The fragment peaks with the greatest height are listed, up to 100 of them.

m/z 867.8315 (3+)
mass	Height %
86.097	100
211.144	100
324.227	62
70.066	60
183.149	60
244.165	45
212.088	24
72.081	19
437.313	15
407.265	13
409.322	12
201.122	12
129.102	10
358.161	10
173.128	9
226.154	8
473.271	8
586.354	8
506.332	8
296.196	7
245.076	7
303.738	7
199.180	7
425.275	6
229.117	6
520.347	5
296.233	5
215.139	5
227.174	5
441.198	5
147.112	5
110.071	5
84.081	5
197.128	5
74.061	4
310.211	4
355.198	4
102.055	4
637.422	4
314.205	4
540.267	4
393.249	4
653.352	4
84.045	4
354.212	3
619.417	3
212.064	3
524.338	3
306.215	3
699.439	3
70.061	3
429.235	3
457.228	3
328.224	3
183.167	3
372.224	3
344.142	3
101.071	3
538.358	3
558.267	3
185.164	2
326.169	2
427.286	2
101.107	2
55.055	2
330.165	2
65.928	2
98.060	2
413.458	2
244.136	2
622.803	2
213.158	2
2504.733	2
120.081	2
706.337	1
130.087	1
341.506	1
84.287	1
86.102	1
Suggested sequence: LPIITVLDELTVEDLTHILTQPK [0.99]
Molecular formula: C119H201N27O37
Calculated mass: 2600.4677 Da
Intensity explained: 85%
Cleavages seen: 11 of 22
Taxon: Fructobacillus tropaeoli
Observed mass: 2600.473 Da
Ion assignments: y1 at 147.11 | y1^2+ at 74.06 | y2 at 244.17 | y3 at 372.22 | y4 at 473.27 | y5 at 586.35 | y6 at 699.44 | b2 at 211.14 | b3 at 324.23 | b4 at 437.31 | b5 at 538.36 | b6 at 637.42 | y1-H2O at 129.10 | y1-NH3 at 130.09 | y2-H2O at 226.15 | y3-H2O at 354.21 | y3-NH3 at 355.20 | b3-H2O at 306.22 | b5-H2O at 520.35 | b6-H2O at 619.42 | a2 at 183.15 | a3 at 296.23 | int TV-CO at 173.13 | int VL-CO at 185.16 | int IT-H2O at 197.13 | int II-CO at 199.18 | int TV at 201.12 | int VL at 213.16 | int IT at 215.14 | int II at 227.17 | int LD at 229.12 | int DE at 245.08 | int ITV-H2O at 296.20 | int IIT-H2O at 310.21 | int ITV at 314.21 | int IIT at 328.22 | int TVE at 330.17 | int VED at 344.14 | int LDE at 358.16 | int PIIT at 425.28 | int TVLD at 429.24 | int VLDE at 457.23 | imm(P) at 70.07 | imm(V) at 72.08 | imm(E-H2O) at 84.05 | imm(K-NH3) at 84.08 | imm(L/I) at 86.10 | imm(Q) at 101.07 | imm(K) at 101.11 | imm(E) at 102.06 | imm(H) at 110.07

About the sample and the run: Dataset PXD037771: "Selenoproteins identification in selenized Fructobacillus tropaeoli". Derived from Fructobacillus tropaeoli. Conditions of this sample: strain: CRL 2034; material: cell-free extract; medium: MRSf; time: 24 h growth; extract: size-exclusion chromatography selenium peak fraction, trypsin digest. The protein sample was treated with trypsin for digestion. These are HCD spectra acquired on Q Exactive HF.